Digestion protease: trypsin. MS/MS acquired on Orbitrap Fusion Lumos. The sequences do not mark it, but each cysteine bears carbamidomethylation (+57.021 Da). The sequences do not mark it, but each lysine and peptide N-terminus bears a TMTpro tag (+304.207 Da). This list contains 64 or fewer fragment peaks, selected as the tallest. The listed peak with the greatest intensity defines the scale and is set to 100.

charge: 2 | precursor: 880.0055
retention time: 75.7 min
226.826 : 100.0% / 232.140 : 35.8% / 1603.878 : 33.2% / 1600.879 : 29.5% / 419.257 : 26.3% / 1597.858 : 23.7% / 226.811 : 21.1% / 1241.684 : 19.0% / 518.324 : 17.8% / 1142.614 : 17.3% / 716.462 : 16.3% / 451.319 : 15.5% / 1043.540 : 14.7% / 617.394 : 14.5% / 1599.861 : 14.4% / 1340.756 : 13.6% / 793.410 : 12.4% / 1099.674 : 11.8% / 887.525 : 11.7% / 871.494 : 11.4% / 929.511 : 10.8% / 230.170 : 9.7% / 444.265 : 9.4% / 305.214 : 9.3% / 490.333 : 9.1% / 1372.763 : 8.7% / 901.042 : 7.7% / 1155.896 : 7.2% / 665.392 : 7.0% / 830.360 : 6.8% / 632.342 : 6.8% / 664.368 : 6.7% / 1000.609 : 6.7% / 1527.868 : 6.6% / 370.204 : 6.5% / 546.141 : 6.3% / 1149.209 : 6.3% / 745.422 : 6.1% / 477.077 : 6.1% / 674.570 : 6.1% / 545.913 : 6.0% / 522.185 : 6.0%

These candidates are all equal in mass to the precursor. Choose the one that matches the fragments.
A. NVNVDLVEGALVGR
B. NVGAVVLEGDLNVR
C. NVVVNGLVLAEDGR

Candidate C.

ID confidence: very high, 99%
Fragment assignments:
232.14  y2
929.51  y9
1043.54  y10
1142.61  y11
1241.68  y12
1340.76  y13
419.26  b1
518.32  b2
617.39  b3
716.46  b4
887.53  b6
1000.61  b7
1099.67  b8
1527.87  b12
490.33  a2
871.49  precursor-NH3^2+
305.21  intact tag